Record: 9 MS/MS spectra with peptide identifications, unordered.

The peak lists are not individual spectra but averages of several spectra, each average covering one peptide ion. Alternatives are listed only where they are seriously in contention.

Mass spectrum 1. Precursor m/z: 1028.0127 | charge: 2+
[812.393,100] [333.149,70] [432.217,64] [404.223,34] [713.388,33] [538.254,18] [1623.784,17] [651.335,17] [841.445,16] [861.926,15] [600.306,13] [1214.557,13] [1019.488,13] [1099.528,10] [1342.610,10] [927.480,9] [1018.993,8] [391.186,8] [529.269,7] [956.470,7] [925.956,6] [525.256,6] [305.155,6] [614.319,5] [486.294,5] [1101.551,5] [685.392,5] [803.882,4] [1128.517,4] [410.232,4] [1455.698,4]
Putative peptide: FGQVPALQDGDLYLFESR
Assignment confidence: 99%
Modifications: none | Share of listed intensity explained: 97% | Bond coverage: 12 of 17
What each peak is: a3 = 305.155, b3 = 333.149, y3 = 391.186, a4 = 404.223, internal PALQ = 410.232, b4 = 432.217, internal PALQD = 525.256, b5 = 529.269, y4 = 538.254, b6 = 600.306, y5 = 651.335, a7 = 685.392, b7 = 713.388, y14-NH3^2 = 803.882, y14^2 = 812.393, b8 = 841.445, y15^2 = 861.926, y16^2 = 925.956, y7 = 927.480, b9 = 956.470, parent-H2O^2 = 1018.993, parent-NH3^2 = 1019.488, y9 = 1099.528, b11 = 1128.517, y10 = 1214.557, y11 = 1342.610, y12 = 1455.698, y14 = 1623.784

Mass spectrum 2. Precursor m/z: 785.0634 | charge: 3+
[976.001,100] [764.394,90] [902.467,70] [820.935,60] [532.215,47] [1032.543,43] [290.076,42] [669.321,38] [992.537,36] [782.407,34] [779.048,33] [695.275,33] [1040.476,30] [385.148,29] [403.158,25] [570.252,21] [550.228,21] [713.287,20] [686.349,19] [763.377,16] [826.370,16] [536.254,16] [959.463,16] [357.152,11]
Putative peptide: EC[+57.0215]IFYLGVNHQPLIVGDNHK
Assignment confidence: 99%
Modifications: carbamidomethylation on C2 | Share of listed intensity explained: 90% | Bond coverage: 10 of 19
What each peak is: b2 = 290.076, b3-H2O = 385.148, b3 = 403.158, b4-H2O = 532.215, b4 = 550.228, y5 = 570.252, y6 = 669.321, y12^2 = 686.349, b5-H2O = 695.275, b5 = 713.287, y14^2 = 764.394, parent-H2O^3 = 779.048, y7 = 782.407, y15^2 = 820.935, b6 = 826.370, y16^2 = 902.467, y17^2 = 976.001, y9 = 992.537, y18^2 = 1032.543

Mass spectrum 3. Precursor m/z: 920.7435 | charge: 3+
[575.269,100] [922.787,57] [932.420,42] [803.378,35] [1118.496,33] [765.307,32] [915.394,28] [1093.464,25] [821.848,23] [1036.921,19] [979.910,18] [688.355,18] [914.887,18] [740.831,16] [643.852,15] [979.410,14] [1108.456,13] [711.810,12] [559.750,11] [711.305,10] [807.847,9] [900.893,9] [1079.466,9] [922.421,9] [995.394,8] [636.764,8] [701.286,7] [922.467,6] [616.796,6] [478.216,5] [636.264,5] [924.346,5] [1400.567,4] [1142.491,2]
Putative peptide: FDDDKDTSALYEELWEDIPSSER
Assignment confidence: 99%
Modifications: none | Share of listed intensity explained: 72% | Bond coverage: 11 of 22
What each peak is: y4 = 478.216, y9^2 = 559.750, y5 = 575.269, b11^2 = 636.264, b11^2 iso1 = 636.764, y6 = 688.355, b13^2 = 765.307, y7 = 803.378, b14^2 = 821.848, b15^2 = 914.887, y8-NH3 = 915.394, b8 = 924.346, y8 = 932.420, b16^2 = 979.410, b16^2 iso1 = 979.910, b17^2 = 1036.921, b18^2 = 1093.464, b10 = 1108.456, y9 = 1118.496, b12 = 1400.567

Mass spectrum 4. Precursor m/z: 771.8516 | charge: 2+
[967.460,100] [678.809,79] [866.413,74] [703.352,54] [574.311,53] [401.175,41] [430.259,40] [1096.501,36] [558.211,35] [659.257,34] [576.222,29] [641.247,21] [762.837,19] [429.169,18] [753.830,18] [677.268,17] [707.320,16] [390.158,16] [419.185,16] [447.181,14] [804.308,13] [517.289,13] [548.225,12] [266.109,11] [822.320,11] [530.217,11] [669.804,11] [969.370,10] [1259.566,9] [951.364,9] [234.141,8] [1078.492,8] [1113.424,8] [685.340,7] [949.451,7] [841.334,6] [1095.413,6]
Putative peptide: EGPYETYEGSPVSK
Assignment confidence: 99%
Modifications: none | Share of listed intensity explained: 88% | Bond coverage: 11 of 13
What each peak is: y2 = 234.141, b3-H2O = 266.109, internal PYE = 390.158, a4 = 419.185, b4-H2O = 429.169, y4 = 430.259, b4 = 447.181, y5 = 517.289, a5 = 548.225, b5-H2O = 558.211, y6 = 574.311, b5 = 576.222, b6-H2O = 659.257, y12-H2O^2 = 669.804, b6 = 677.268, y12^2 = 678.809, y7-H2O = 685.340, y7 = 703.352, y13^2 = 707.320, parent-H2O^2 = 762.837, b7-H2O = 822.320, y8 = 866.413, y9-H2O = 949.451, b8-H2O = 951.364, y9 = 967.460, b8 = 969.370, y10-H2O = 1078.492, b10-H2O = 1095.413, y10 = 1096.501, b10 = 1113.424, y11 = 1259.566

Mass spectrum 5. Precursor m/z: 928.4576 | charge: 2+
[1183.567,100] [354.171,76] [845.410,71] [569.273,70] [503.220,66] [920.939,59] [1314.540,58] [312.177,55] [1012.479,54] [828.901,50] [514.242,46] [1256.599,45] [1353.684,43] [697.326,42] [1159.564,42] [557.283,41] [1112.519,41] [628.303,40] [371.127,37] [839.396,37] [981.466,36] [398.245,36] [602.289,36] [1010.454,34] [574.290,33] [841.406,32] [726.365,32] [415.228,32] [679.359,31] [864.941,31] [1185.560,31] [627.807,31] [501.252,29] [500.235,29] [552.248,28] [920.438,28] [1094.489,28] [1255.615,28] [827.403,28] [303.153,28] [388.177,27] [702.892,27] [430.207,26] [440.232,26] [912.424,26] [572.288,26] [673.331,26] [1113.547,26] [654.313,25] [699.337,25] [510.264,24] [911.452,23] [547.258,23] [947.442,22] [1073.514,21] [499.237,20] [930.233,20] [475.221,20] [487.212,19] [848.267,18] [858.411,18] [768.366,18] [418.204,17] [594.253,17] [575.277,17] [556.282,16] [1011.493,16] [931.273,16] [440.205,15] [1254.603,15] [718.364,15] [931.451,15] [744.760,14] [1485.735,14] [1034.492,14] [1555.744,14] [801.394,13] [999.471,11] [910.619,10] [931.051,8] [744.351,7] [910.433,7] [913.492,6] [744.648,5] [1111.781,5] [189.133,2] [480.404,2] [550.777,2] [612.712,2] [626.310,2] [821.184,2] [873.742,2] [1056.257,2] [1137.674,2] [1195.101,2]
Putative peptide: GAATAMVAATTAAAQEQHR
Assignment confidence: 99%
Modifications: none | Share of listed intensity explained: 44% | Bond coverage: 15 of 18
What each peak is: y2 = 312.177, b5-H2O = 354.171, y3 = 440.232, a6 = 475.221, b6 = 503.220, y4-NH3 = 552.248, y4 = 569.273, a7 = 574.290, b7 = 602.289, y12^2 = 627.807, y12^2 iso1 = 628.303, b8 = 673.331, y5 = 697.326, b9-H2O = 726.365, b9 = 744.351, y6 = 768.366, b10-H2O = 827.403, y16^2 = 828.901, y7 = 839.396, b18^2 = 841.406, b10 = 845.410, y8 = 910.433, b12-H2O = 999.471, y9 = 1011.493, y10 = 1112.519, b14 = 1159.564, y11 = 1183.567, y12 = 1254.603, y13 = 1353.684, y15 = 1555.744

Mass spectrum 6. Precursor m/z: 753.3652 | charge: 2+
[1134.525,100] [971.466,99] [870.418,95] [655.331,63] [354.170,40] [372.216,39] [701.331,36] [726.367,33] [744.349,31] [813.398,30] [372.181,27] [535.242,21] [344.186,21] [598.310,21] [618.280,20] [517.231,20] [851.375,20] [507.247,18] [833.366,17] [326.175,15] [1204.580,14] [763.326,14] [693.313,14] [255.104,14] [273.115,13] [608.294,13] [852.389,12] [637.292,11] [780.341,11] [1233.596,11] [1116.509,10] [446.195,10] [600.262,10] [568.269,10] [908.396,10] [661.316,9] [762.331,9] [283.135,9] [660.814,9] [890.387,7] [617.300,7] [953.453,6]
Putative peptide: GGASVYTGSAGPEPAGK
Assignment confidence: 99%
Modifications: none | Share of listed intensity explained: 76% | Bond coverage: 10 of 16
What each peak is: b4-H2O = 255.104, b4 = 273.115, a5 = 344.186, b5-H2O = 354.170, b5 = 372.181, y4 = 372.216, a6 = 507.247, b6-H2O = 517.231, b6 = 535.242, y6 = 598.310, y13-H2O^2 = 608.294, y13^2 = 617.300, b7-H2O = 618.280, y7 = 655.331, y14^2 = 660.814, y14^2 iso1 = 661.316, b8 = 693.313, y8 = 726.367, parent-H2O^2 = 744.349, b9-H2O = 762.331, b9 = 780.341, y9 = 813.398, b10-H2O = 833.366, b10 = 851.375, b10 iso1 = 852.389, y10 = 870.418, b11-H2O = 890.387, b11 = 908.396, y11-H2O = 953.453, y11 = 971.466, y13 = 1233.596

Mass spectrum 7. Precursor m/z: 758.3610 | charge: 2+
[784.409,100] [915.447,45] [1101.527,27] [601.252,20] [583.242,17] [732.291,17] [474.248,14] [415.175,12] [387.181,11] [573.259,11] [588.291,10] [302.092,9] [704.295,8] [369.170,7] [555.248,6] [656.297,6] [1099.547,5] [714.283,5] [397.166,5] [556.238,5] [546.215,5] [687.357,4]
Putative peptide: EN[+0.9840]GLWMPVNPETK
Assignment confidence: 99%
Modifications: deamidation on N2 | Share of listed intensity explained: 90% | Bond coverage: 7 of 12
What each peak is: b3 = 302.092, a4 = 387.181, b4-H2O = 397.166, b4 = 415.175, y4 = 474.248, a5 = 573.259, b5-H2O = 583.242, y5 = 588.291, b5 = 601.252, y6 = 687.357, a6 = 704.295, b6-H2O = 714.283, b6 = 732.291, y7 = 784.409, y8 = 915.447, y9 = 1101.527

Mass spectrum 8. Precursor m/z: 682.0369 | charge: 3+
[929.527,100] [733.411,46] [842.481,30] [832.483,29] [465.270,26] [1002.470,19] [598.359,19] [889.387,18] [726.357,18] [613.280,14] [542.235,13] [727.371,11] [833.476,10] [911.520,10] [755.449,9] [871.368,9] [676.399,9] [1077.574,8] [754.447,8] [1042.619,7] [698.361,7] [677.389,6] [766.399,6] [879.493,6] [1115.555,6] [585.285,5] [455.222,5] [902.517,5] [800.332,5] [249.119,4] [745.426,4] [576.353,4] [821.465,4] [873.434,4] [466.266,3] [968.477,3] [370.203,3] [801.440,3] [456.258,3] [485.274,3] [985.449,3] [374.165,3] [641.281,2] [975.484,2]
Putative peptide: EFPVTEDALLPVGTSITVR
Assignment confidence: 90%
Modifications: none | Share of listed intensity explained: 65% | Bond coverage: 7 of 18
What each peak is: a2 = 249.119, b3 = 374.165, b4-H2O = 455.222, y9^2 = 465.270, internal PVTED = 542.235, internal PVTEDA = 613.280, y6 = 676.399, y7 = 733.411, b7-H2O = 800.332, y8 = 832.483, y8 iso1 = 833.476, b8-H2O = 871.368, b8 = 889.387, y9-H2O = 911.520, y9 = 929.527, b9 = 1002.470, y10 = 1042.619, b10 = 1115.555

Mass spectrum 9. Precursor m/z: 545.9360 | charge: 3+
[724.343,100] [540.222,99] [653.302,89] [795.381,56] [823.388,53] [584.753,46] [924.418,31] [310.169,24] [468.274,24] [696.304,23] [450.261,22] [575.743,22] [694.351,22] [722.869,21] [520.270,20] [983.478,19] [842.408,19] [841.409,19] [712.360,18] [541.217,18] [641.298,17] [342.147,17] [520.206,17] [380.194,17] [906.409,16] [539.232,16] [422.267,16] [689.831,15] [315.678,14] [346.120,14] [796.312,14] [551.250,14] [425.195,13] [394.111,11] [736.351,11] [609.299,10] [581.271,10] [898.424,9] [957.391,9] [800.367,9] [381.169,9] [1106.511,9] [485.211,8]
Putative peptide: EKPLPM[+15.9949]EAALN[+0.9840]DYK
Assignment confidence: 99%
Modifications: oxidation on M6 and deamidation on N11 | Share of listed intensity explained: 72% | Bond coverage: 10 of 13
What each peak is: y2 = 310.169, y3 = 425.195, b4-H2O = 450.261, b4 = 468.274, y4 = 540.222, y4 iso1 = 541.217, y10-H2O^2 = 575.743, y10^2 = 584.753, y11-CH4SO^2 = 609.299, y11^2 = 641.298, y5 = 653.302, y12^2 = 689.831, b6-H2O = 694.351, b6 = 712.360, y6 = 724.343, y7 = 795.381, b7-H2O = 823.388, b7 = 841.409, b7 iso1 = 842.408, y8-H2O = 906.409, y8 = 924.418, b9 = 983.478

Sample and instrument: The sample is from Zea mays. The spectra were recorded with CID fragmentation.